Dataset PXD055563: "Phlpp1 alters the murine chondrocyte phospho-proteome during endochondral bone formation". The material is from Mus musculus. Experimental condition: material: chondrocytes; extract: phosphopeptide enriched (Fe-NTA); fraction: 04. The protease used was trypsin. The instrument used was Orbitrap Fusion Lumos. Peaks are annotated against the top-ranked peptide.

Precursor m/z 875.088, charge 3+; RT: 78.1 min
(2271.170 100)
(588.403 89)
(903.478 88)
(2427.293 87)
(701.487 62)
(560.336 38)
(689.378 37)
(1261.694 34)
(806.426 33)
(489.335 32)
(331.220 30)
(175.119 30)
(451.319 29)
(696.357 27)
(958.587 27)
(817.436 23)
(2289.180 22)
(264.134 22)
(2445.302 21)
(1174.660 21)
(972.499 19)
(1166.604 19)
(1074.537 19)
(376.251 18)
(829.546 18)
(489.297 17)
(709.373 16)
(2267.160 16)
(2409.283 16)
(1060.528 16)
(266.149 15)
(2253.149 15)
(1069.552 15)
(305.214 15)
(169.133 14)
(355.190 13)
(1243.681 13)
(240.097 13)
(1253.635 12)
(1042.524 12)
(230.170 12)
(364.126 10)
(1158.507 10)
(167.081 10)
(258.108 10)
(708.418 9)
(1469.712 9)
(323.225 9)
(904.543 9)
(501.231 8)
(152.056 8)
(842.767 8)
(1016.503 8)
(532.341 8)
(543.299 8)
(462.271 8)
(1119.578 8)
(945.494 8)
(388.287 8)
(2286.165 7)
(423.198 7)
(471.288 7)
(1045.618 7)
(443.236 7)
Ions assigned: {"y1": 175.119, "y2": 331.220, "y4": 543.299, "y8 2+": 501.231, "b1": 376.251, "b2": 489.335, "b3": 588.403, "b4": 701.487, "b5": 829.546, "b6": 958.587, "b7": 1045.618, "b8": 1174.660, "b9": 1261.694, "y6-H3PO4": 709.373, "y6-H3PO4 2+": 355.190, "y7-H3PO4": 806.426, "y8-H3PO4": 903.478, "b9-H2O": 1243.681, "int QE-H2O": 240.097, "int QE": 258.108, "whole tag": 305.214}
Candidate: [TMTpro]-ALVIQESESPPS[Phospho]PPPS[Phospho]PDRR
Match confidence: 98%
Chemical formula: C101[13C]7H178N28[15N]2O41P2
Matched intensity: 43%
Bond coverage: 13 of 19
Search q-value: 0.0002
Order taken from the database: P10-S12, P13-S16, P17-D18